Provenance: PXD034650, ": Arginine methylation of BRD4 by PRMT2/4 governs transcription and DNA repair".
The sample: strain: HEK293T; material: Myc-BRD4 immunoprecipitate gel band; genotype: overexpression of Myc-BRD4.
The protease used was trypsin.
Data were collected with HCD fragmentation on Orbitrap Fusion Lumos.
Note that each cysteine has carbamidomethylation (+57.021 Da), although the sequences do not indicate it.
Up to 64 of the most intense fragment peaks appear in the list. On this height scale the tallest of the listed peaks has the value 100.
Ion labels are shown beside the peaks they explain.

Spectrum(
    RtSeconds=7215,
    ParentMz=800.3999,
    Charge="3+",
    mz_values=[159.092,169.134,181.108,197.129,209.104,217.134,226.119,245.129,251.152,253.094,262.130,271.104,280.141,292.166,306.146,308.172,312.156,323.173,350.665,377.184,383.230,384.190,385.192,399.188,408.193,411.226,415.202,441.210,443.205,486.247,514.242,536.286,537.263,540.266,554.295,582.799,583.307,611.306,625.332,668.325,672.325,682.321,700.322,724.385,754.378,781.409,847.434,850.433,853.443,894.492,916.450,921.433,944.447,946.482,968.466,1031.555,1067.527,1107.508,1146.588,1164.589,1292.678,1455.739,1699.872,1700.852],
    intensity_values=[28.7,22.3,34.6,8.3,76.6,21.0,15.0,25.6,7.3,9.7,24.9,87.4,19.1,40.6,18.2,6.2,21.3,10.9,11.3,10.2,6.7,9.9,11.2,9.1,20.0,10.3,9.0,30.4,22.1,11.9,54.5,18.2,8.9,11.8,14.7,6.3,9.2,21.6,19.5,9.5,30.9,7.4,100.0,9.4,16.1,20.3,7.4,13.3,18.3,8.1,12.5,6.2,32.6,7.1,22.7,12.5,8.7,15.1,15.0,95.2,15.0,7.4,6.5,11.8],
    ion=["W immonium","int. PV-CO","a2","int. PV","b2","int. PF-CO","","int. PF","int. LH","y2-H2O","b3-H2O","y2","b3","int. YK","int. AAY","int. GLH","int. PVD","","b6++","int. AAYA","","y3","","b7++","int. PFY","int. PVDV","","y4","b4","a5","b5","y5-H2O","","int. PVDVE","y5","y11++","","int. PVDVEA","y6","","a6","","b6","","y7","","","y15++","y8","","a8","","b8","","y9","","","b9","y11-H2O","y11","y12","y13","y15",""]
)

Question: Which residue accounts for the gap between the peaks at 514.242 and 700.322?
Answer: The residue matching the gap of 186.080 is tryptophan (W), residue mass 186.079.

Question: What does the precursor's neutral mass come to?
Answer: Neutral mass: 2398.178 Da; formula: (m/z − 1.00728) × 3.

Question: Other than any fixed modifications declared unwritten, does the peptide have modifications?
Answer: No, none.

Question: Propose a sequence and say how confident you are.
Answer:
  HAAYAWPFYKPVDVEALGLHD	confident

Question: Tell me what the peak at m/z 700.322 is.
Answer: The signal at m/z 700.322 corresponds to b6, namely the first 6 residues (HAAYAW), charge 1+.